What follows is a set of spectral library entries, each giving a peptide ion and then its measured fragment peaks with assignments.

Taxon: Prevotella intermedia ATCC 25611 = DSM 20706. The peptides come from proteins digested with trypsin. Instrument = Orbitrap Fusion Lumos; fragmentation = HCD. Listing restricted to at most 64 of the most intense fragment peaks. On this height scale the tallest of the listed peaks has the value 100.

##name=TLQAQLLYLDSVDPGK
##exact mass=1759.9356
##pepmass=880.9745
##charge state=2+
No.	m/z	norm. int. (%)	Annotation
1	101.071	20	Imm-Q
2	126.769	3
3	131.192	3
4	131.794	4
5	147.112	5	y1
6	150.892	4
7	172.107	4	int. QA-28
8	175.119	10
9	178.237	10
10	178.247	16
11	187.144	43	a2
12	200.103	10	int. QA
13	204.134	10	y2
14	212.103	6
15	213.868	4
16	215.139	21	b2
17	219.826	5
18	242.149	7	int. LQ
19	249.159	5	int. LY-28
20	277.154	5	int. LY
21	284.197	4
22	301.187	100	y3
23	307.175	5
24	310.149	6
25	311.135	12
26	313.186	5	int. LQA
27	325.187	19	b3-18
28	328.161	15	int. QAQ
29	343.197	24	b3
30	381.245	6
31	396.223	10	b4-18
32	414.234	15	b4
33	416.213	16	y4
34	424.220	5
35	424.254	8
36	441.244	8	int. LQAQ
37	476.246	16
38	495.292	16
39	530.243	7
40	542.292	8	b5
41	555.318	5
42	602.313	19	y6
43	610.357	6
44	655.376	8	b6
45	693.309	6
46	717.336	9	y7
47	718.340	12
48	752.108	5
49	806.390	11
50	830.422	16	y8
51	993.486	47	y9
52	1106.569	42	y10
53	1118.568	7
54	1152.514	33
55	1153.516	39
56	1219.655	21	y11
57	1265.593	9
58	1330.696	10	y12-17
59	1336.643	13
60	1337.639	17
61	1347.715	12	y12
62	1418.749	17	y13
63	1419.752	17	y13+i
64	1435.696	9
//
ID confidence: 0.99

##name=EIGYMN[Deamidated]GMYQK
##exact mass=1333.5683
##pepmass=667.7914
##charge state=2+
No.	m/z	norm. int. (%)	Annotation
1	102.054	3	a1
2	104.052	6	Imm-M
3	110.071	8
4	129.065	6
5	129.102	8	y1-18
6	130.086	4	y1-17
7	136.075	76	Imm-Y
8	147.112	9	y1
9	170.117	3
10	193.097	24	int. GY-28
11	197.128	23
12	215.139	100	a2
13	221.092	5	int. GY
14	225.123	19	b2-18
15	243.133	13	b2
16	249.160	5
17	254.149	5
18	257.160	7	y2-18
19	258.144	12	y2-17
20	267.116	4
21	275.171	14	y2
22	282.144	9	b3-18
23	292.129	8	int. YQ
24	300.155	11	b3
25	304.096	7	int. MN[Deamidated]G
26	403.197	3
27	406.708	3
28	417.213	27
29	435.223	5	a4
30	438.234	23	y3
31	445.208	15	b4-18
32	463.217	3	b4
33	467.159	4	int. GYMN[Deamidated]
34	569.273	4	y4
35	626.295	28	y5
36	645.655	8
37	645.987	3
38	674.343	4
39	703.408	5
40	723.312	4
41	724.298	7	y6-17
42	726.255	3
43	741.322	79	y6
44	812.408	4
45	813.411	6
46	854.352	5
47	855.343	5	y7-17
48	872.362	70	y7
49	877.411	3
50	909.394	5
51	910.393	7
52	911.396	7
53	916.520	3
54	992.487	3
55	1023.478	5
56	1024.479	5
57	1035.424	9	y8
58	1056.486	3
59	1061.545	3
60	1092.445	56	y9
61	1095.550	3
62	1122.540	4
63	1123.548	4
64	1124.548	5
//
ID confidence: 0.99